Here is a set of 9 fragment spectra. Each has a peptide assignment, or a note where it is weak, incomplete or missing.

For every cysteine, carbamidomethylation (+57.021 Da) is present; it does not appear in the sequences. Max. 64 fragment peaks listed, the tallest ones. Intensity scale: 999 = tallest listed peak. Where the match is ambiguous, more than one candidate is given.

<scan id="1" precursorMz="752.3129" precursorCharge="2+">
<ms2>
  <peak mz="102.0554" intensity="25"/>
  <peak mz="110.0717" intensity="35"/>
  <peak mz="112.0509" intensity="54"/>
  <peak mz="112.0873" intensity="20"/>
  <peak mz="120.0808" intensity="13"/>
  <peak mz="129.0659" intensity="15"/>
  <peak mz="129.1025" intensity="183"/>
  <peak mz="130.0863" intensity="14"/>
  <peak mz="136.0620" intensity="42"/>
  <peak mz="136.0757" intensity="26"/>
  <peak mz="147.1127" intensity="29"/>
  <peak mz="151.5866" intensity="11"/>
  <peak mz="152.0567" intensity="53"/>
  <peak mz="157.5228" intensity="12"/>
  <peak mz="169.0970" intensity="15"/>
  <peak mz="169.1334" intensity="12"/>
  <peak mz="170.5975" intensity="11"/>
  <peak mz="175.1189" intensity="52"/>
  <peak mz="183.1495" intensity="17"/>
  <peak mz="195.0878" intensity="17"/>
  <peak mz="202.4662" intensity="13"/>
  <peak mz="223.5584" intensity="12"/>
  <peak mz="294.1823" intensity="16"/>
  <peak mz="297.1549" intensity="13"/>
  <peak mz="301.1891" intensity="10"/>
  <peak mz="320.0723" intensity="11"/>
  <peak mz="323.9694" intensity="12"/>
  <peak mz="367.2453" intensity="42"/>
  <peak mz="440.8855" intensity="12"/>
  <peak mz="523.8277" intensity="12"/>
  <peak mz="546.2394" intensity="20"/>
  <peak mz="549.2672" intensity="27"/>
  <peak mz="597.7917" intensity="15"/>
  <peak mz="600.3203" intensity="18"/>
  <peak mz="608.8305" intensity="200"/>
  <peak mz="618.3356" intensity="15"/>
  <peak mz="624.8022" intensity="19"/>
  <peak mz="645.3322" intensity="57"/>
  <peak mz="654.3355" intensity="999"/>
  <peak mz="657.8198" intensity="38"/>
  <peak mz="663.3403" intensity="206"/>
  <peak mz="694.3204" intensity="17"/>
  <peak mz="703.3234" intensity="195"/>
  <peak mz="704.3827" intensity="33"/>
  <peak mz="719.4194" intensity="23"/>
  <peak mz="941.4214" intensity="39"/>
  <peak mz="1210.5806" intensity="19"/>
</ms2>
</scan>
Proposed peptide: no peptide assigned

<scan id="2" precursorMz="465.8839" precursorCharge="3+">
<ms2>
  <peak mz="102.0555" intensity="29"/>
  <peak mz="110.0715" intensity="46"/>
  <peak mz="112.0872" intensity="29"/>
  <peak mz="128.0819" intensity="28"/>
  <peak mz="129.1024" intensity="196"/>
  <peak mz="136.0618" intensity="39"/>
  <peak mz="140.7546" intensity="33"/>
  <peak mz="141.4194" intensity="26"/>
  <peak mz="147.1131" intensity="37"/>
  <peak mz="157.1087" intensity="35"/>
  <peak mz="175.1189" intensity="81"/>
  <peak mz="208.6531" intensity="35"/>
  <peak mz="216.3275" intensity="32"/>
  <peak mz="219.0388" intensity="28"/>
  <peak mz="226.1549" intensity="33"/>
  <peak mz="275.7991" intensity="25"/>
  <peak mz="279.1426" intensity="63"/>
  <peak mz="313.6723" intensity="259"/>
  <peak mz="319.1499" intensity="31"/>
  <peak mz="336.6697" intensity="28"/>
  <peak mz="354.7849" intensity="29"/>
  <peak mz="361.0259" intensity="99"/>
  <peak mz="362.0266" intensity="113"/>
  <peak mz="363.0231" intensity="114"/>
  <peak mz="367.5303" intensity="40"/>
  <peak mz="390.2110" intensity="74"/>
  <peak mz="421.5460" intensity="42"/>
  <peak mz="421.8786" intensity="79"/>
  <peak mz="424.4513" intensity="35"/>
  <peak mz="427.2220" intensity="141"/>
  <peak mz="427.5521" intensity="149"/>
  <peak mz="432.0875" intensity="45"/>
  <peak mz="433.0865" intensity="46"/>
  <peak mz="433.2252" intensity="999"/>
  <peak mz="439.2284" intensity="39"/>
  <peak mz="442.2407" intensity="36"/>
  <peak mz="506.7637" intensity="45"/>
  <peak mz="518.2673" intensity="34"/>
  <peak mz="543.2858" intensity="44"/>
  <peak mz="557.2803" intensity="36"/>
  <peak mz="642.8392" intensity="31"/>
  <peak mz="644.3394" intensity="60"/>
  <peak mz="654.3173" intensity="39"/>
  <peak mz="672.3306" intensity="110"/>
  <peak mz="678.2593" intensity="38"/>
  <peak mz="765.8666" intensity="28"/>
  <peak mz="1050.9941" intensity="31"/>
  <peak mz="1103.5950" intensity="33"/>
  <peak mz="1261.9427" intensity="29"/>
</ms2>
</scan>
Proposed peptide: none found

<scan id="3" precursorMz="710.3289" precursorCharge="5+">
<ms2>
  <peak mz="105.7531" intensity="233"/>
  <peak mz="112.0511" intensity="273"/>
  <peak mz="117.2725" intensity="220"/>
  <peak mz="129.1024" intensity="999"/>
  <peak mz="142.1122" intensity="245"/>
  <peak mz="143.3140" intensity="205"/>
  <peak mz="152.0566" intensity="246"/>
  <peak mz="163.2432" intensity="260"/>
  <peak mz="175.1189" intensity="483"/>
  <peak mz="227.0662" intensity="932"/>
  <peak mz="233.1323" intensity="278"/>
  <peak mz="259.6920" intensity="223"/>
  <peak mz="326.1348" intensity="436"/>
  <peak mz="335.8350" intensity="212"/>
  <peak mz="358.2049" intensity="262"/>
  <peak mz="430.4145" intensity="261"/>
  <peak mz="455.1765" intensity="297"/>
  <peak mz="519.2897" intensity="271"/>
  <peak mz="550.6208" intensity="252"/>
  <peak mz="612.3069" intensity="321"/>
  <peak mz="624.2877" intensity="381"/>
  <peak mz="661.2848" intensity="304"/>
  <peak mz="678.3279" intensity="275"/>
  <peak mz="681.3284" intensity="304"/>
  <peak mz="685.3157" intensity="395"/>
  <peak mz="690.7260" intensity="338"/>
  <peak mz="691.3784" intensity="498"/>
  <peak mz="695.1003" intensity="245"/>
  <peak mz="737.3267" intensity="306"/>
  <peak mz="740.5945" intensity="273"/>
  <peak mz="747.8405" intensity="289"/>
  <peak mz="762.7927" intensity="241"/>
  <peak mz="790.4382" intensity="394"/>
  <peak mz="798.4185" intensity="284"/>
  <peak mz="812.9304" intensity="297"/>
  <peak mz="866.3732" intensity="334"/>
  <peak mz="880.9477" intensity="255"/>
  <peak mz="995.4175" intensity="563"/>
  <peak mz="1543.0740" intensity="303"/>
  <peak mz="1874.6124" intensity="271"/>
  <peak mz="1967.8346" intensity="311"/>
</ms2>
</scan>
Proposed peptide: none found

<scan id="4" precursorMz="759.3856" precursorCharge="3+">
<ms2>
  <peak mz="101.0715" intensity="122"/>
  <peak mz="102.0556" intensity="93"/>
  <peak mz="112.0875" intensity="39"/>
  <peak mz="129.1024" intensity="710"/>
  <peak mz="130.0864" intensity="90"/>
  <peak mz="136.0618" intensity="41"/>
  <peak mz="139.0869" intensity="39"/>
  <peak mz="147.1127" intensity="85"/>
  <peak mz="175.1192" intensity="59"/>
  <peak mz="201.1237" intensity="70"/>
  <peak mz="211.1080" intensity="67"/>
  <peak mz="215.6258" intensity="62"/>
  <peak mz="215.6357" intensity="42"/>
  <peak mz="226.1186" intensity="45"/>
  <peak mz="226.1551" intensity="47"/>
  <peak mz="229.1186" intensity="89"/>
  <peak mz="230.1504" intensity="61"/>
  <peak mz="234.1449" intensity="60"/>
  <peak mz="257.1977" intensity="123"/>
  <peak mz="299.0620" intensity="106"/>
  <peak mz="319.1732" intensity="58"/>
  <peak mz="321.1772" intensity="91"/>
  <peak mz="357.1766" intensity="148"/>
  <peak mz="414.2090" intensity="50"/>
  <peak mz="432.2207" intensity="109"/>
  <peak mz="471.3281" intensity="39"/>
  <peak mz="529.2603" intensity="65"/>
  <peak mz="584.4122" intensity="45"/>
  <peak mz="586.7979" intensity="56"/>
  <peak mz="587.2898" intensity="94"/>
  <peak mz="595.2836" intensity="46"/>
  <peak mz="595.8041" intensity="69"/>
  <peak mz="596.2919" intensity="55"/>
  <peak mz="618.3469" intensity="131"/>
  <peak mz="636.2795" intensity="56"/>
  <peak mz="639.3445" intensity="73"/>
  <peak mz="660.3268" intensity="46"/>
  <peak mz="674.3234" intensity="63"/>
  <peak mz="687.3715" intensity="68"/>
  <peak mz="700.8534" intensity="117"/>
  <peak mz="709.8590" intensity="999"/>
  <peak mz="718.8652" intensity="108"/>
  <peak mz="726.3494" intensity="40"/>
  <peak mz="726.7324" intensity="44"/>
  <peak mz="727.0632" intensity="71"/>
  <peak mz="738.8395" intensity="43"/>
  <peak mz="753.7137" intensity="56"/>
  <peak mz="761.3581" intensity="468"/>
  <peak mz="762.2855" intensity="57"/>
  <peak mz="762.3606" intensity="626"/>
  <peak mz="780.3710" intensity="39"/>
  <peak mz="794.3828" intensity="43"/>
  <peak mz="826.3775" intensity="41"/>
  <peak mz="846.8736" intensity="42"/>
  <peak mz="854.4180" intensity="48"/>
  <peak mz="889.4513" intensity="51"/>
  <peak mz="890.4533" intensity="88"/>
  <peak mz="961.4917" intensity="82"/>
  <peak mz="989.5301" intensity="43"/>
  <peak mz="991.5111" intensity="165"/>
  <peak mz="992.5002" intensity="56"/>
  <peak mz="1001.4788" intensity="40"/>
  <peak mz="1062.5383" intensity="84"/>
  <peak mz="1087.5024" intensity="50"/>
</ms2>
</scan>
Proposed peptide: KKTLLSESSSQSSKS[Phospho]PSLSSK
Confidence: 90%
Modifications: phosphorylation on S15
Theoretical neutral mass: 2275.1308 Da
Precursor error: +1.8 ppm
Annotation:
101.07,immonium Q
102.06,immonium E
129.10,b2^2
130.09,y1-NH3
147.11,y1
234.14,y2
257.20,b2
321.18,y3
471.33,b4
584.41,b5
618.35,y6
687.37,y7-H3PO4
726.73,precursor-H3PO4^3
727.06,precursor-H3PO4^3 iso1
738.84,y14^2
753.71,precursor-NH3^3
846.87,y16^2
854.42,y17-H3PO4^2
961.49,y19-H3PO4^2
989.53,y10-H3PO4
1001.48,y19-H2O^2
1087.50,y10

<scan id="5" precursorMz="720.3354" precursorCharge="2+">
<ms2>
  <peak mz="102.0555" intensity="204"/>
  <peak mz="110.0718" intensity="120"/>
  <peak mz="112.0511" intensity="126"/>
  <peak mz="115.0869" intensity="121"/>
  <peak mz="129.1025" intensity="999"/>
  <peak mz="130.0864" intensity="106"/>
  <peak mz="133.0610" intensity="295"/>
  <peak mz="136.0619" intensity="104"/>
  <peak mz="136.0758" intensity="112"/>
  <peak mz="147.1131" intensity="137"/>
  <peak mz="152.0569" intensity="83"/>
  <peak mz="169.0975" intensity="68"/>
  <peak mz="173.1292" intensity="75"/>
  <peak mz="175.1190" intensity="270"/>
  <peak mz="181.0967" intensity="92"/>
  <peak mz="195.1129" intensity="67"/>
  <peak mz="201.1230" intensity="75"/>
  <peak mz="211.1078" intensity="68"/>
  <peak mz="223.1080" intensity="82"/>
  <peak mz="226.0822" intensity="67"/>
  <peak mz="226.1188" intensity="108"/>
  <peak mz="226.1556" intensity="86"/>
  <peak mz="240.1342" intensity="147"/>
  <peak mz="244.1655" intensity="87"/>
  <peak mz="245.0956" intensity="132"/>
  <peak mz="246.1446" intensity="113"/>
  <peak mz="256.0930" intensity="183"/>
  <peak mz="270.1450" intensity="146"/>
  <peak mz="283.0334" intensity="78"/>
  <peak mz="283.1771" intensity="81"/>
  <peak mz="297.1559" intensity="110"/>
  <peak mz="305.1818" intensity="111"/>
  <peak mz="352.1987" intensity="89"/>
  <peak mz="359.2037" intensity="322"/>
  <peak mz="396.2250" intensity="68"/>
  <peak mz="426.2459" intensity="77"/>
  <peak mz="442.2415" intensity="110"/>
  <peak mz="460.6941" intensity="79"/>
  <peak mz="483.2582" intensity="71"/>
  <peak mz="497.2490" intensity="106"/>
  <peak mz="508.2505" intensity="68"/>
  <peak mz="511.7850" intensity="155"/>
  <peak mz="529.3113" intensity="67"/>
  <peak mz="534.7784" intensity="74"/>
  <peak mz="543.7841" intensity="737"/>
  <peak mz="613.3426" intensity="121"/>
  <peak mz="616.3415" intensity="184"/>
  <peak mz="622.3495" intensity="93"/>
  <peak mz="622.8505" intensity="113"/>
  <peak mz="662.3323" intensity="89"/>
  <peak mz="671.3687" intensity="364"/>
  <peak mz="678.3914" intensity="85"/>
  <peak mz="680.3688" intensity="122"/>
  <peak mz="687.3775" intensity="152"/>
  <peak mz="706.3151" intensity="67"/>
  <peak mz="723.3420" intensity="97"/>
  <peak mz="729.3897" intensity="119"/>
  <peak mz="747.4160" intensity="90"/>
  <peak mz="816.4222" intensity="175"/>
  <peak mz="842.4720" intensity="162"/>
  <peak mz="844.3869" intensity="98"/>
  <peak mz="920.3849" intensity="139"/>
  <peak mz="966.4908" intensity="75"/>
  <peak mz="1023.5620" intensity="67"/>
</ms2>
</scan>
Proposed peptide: no peptide assigned

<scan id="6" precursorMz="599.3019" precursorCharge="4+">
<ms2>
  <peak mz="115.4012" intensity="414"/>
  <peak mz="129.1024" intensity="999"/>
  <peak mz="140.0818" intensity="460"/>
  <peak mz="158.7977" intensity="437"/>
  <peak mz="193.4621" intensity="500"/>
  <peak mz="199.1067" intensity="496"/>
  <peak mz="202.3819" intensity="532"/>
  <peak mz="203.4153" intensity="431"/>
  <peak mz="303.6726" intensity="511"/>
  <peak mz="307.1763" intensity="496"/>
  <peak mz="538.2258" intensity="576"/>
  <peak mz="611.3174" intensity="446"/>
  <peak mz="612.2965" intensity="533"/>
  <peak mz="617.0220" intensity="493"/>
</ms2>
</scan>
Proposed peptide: unknown

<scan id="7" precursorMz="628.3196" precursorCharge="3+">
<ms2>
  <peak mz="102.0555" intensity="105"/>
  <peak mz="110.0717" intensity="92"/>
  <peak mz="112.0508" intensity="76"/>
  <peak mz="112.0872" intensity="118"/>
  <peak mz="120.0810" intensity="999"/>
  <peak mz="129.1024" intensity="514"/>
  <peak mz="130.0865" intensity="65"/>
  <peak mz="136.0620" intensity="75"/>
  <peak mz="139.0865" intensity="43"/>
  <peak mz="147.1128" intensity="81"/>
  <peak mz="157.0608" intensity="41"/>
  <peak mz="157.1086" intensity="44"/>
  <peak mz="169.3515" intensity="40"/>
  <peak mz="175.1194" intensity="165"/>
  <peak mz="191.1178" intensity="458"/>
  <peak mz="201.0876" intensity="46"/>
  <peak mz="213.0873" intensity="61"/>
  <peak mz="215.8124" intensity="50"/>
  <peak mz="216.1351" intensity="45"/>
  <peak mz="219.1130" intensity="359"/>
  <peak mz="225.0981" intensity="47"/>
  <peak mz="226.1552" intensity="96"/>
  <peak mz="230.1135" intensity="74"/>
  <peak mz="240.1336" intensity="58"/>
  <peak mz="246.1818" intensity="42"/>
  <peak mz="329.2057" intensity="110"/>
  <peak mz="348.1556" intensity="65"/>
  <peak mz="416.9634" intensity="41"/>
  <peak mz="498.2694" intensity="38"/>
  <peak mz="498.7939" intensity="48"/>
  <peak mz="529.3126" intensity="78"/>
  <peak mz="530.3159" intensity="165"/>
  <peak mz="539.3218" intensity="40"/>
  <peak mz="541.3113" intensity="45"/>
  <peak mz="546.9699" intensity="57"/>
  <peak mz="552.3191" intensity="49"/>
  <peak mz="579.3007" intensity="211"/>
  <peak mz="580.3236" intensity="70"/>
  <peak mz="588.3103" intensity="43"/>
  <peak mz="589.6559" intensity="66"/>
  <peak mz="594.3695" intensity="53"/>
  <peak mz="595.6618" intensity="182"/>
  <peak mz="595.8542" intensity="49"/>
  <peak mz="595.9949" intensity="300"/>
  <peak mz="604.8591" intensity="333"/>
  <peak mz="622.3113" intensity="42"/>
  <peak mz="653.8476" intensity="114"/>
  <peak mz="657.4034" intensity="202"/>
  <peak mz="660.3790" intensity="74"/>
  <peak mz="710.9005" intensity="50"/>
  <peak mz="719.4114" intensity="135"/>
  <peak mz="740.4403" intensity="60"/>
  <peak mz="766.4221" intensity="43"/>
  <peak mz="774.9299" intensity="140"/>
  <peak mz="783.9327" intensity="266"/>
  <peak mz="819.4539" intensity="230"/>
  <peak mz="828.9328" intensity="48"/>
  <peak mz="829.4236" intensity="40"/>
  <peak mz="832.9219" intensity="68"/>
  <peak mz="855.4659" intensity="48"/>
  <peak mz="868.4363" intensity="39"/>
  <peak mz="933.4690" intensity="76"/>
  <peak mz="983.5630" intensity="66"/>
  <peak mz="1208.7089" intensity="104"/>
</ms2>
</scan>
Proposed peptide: no reliable match

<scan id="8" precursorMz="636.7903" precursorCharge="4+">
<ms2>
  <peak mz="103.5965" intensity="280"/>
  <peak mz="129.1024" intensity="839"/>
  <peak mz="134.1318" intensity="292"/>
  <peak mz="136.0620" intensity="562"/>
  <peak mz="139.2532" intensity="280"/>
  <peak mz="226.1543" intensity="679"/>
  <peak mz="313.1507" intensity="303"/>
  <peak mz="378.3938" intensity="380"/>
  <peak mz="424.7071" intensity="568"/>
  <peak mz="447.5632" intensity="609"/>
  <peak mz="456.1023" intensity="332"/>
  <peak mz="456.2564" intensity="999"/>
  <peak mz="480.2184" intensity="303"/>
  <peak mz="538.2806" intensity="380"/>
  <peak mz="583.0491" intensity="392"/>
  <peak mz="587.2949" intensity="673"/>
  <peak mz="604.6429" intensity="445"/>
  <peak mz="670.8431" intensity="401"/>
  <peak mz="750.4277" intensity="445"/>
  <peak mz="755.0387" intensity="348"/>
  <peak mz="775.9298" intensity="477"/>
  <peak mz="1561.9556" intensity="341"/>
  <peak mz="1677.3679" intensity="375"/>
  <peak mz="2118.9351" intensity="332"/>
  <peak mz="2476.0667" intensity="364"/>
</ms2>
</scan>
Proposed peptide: unassigned

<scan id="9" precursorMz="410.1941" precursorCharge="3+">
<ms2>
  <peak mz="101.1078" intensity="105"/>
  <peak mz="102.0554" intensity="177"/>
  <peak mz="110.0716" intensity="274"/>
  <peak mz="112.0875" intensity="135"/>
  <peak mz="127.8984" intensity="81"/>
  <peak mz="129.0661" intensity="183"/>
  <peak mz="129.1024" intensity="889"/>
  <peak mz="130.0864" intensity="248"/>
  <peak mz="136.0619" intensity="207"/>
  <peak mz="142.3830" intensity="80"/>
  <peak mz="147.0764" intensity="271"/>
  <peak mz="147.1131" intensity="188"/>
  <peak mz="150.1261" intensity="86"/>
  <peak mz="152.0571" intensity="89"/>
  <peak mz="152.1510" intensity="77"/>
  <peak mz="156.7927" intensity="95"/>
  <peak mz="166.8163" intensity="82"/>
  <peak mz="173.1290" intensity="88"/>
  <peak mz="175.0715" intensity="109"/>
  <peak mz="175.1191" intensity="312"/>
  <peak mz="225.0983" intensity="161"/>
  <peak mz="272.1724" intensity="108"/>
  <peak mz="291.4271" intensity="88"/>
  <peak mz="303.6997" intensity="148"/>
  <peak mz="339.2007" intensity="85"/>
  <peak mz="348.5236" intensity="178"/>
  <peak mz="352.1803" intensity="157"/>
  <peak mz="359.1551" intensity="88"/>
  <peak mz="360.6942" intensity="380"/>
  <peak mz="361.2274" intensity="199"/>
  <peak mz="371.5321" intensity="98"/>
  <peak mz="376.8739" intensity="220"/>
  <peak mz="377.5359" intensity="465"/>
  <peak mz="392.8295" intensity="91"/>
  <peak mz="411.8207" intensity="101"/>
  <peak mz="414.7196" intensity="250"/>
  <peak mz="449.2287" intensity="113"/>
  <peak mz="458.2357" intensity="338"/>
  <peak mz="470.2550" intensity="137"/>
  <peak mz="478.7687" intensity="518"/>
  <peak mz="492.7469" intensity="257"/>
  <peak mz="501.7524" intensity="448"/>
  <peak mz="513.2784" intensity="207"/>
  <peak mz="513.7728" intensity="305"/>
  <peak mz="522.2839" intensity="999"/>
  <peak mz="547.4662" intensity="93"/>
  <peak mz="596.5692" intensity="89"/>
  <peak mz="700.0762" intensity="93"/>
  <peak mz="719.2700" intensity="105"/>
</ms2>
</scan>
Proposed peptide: no reliable match

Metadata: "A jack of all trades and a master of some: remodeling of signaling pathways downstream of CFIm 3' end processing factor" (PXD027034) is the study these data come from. Sample: Homo sapiens. Instrument of acquisition: Q Exactive HF.